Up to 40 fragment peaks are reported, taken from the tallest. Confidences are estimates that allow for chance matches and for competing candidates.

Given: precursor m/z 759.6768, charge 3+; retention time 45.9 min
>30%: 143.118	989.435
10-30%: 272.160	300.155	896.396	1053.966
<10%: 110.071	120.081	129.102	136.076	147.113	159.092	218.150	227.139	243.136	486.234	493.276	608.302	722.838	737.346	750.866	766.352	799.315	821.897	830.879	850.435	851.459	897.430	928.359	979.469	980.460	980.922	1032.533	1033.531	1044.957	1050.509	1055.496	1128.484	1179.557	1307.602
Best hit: [Carbamidomethyl]-IEWMESHQEAELEDFQAK (moderate); or IE[Carbamidomethyl]WMESHQEAELEDFQAK (very weak)
Localization is not certain.
Precursor neutral mass: 2276.009 Da
Peak identities, taking the likeliest candidate:
110.071: imm. H
120.081: imm. F
129.102: y1-H2O
143.118: a1
147.113: y1
159.092: imm. W
218.150: y2
243.136: int. EL
272.160: a2
300.155: b2
486.234: b3
493.276: y4
608.302: y5
722.838: y12²⁺
737.346: y6
766.352: y13²⁺
830.879: y14²⁺
850.435: y7
896.396: y15²⁺
979.469: y8
980.922: y16-NH3²⁺
989.435: y16²⁺
1044.957: y17-H2O²⁺
1050.509: y9
1053.966: y17²⁺
1179.557: y10
1307.602: y11

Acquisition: Sample species: Scophthalmus maximus. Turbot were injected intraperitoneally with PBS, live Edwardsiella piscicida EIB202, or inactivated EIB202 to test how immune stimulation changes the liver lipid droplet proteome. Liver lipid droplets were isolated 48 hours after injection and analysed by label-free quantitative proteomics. The sample: material: liver lipid droplets; time: 48 hours post-injection; treatment: PBS injection (control). The proteins underwent trypsin digestion. The instrument was Q Exactive HF, and the fragmentation method was HCD.